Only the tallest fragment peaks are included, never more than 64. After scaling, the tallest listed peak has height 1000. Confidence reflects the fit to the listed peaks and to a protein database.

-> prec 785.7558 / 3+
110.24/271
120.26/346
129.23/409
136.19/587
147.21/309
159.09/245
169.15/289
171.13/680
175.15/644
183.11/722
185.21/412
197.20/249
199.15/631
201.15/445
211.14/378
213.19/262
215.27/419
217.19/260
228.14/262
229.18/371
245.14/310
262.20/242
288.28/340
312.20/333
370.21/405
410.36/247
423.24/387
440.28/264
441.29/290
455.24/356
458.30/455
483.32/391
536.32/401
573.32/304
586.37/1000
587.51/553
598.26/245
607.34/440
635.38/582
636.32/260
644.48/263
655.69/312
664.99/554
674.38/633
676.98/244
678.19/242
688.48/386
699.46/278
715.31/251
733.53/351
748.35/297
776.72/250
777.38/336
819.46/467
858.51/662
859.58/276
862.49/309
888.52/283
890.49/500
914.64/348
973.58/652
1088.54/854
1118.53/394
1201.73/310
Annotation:
- 586.37: y5
- 136.19: Y immonium
- 635.38: b6
- 890.49: b9
- 819.46: b8
- 370.21: y3-H2O
- 536.32: b5
- 1118.53: b11
- 423.24: b4
- 733.53: y12 2+
- 120.26: F immonium
- 245.14: y4 2+
- 147.21: y1
- 748.35: b7
- 699.46: y6
- 110.24: H immonium
- 636.32: b6 13C
- 410.36: b8 2+
Candidate sequences:
1. AHDVIVIAAPMYNFNIPTQLK | firm
PTMs: none; Chemical formula: C109H171N27O29S; Error: -0.0 ppm

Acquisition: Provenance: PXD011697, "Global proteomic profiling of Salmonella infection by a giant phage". Species sampled: Salmonella phage SPN3US. Peptides were generated by digestion with trypsin. Spectra were acquired on Orbitrap Fusion Lumos. Fragment tolerance: 0.5 m/z.